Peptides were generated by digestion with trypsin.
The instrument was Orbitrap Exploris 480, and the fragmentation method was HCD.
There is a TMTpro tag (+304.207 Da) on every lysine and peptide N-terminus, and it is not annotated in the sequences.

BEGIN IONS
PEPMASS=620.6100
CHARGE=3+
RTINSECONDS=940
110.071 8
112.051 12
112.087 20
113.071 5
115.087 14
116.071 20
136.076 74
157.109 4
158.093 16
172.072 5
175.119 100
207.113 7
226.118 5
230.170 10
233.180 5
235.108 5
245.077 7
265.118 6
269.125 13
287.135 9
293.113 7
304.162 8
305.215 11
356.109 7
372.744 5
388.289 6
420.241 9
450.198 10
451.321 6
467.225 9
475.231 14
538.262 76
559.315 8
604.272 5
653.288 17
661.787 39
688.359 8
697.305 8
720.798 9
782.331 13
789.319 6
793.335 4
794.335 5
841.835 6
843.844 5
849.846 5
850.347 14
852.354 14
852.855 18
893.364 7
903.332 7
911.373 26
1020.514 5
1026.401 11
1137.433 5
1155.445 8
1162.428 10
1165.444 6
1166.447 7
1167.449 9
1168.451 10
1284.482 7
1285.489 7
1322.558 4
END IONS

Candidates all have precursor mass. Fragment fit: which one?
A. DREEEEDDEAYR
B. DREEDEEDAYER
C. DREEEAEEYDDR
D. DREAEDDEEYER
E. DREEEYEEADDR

Candidate B: DREEDEEDAYER. The b and y ion matches total 11 for A, 17 for B, 6 for C, 8 for D and 6 for E.

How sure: 99%
Fragment annotation: 112.09 is Imm-R-NH3 | 136.08 is Imm-Y | 157.11 is y1-H2O | 158.09 is y1-NH3 | 175.12 is y1 | 207.11 is int(AY-CO) | 235.11 is int(AY) | 245.08 is int(ED) | 265.12 is int(YE-CO) | 287.14 is y2-NH3 | 293.11 is int(YE) | 304.16 is y2 | 305.22 is intact tag | 420.24 is b1 | 450.20 is y3-NH3 | 467.23 is y3 | 475.23 is b5++ | 538.26 is y4 | 559.32 is b2-NH3 | 604.27 is b7++ | 653.29 is y5 | 661.79 is b8++ | 688.36 is b3-NH3 | 697.31 is b9++ | 720.80 is y11++ | 782.33 is y6 | 893.36 is y7-H2O | 911.37 is y7 | 1026.40 is y8 | 1137.43 is y9-H2O | 1155.45 is y9 | 1284.48 is y10 | 1285.49 is y10 isotope | 1322.56 is b8